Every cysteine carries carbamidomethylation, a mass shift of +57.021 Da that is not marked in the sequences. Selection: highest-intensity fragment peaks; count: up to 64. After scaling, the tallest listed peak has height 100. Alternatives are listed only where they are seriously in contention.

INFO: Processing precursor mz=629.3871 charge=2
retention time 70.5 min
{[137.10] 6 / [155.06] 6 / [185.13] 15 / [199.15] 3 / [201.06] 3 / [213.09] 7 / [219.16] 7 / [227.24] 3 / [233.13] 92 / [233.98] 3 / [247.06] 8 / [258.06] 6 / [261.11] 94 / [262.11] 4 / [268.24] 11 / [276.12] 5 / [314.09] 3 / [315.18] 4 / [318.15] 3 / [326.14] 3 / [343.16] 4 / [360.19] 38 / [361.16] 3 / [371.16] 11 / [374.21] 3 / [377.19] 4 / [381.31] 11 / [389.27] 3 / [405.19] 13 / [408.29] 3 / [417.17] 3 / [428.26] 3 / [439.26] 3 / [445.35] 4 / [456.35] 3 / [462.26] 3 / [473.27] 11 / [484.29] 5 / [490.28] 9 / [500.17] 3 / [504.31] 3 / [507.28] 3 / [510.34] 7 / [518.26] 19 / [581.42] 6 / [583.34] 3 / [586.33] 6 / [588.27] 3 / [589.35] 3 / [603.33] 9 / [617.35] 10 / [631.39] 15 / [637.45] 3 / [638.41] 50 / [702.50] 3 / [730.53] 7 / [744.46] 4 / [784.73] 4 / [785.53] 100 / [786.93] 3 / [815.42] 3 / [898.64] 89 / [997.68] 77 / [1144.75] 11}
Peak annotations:
y1-H2O: 137.10
y1: 155.06
a2: 233.13
b2: 261.11
y2: 268.24
b3: 360.19
b3 M+1: 361.16
y3: 381.31
a4: 445.35
b4: 473.27
y9-H2O²⁺: 490.28
y4: 510.34
y5: 581.42
b5-NH3: 603.33
y6: 638.41
b7-H2O: 730.53
y7: 785.53
y8: 898.64
y9: 997.68
y10: 1144.75
Suggested sequence: LFVLFGAEILK[Label:13C(6)15N(2)] 99%
PTMs: a heavy SILAC label on K11; Calculated monoisotopic mass: 1256.7624 Da; Cleavages seen: 10 of 10; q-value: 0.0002; Protein: Transaldolase (TALDO1, P37837); Residues: 87-97; Taxon: Homo sapiens

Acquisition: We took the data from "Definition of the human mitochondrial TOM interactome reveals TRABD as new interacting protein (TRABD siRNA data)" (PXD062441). The specimen is from Homo sapiens. Conditions of this sample: strain: HEK293 Flp-In T-REx; material: whole cell lysate; medium: SILAC DMEM high glucose with 10% dialyzed FBS; time: 72 h after siRNA transfection; silac mix: TRABD siRNA versus non-targeting siRNA. Protein cleavage by trypsin. Acquisition: HCD on Orbitrap Ascend. Low-resolution MS/MS; allow 0.5 m/z on fragment masses.